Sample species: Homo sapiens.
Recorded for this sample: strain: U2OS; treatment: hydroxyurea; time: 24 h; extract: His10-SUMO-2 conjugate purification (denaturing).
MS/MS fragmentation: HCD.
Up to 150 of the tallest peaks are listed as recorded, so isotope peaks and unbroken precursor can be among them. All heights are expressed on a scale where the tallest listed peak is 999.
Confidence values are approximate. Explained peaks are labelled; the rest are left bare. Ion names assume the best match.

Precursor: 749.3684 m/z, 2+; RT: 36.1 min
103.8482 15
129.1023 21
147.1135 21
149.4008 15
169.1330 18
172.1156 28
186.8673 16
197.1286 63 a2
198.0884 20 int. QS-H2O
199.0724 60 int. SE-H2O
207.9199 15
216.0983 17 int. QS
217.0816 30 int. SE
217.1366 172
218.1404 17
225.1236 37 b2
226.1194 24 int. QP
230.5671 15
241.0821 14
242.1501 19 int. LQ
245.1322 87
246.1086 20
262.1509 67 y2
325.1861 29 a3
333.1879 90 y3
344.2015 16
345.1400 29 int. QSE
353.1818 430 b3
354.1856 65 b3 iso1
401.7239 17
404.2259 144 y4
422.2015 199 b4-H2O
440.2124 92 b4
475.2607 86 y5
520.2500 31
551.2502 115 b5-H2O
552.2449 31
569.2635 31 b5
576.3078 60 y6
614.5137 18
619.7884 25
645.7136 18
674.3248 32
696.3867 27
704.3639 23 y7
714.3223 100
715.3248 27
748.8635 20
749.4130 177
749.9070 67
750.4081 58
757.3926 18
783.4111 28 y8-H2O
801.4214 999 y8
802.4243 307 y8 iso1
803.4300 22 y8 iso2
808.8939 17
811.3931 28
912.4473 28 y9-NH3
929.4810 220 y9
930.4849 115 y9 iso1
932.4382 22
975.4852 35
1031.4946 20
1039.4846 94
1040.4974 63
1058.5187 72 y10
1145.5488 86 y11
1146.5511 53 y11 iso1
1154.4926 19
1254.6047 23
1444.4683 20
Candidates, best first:
* (pyro)-QLQSEQPQTAAARS (99%)
PTMs: cyclisation to pyroglutamate on the N-terminus
Calculated mass: 1496.7219 Da
Share of listed intensity explained: 71%
Source protein: V-type proton ATPase subunit H (ATP6V1H, Q9UI12)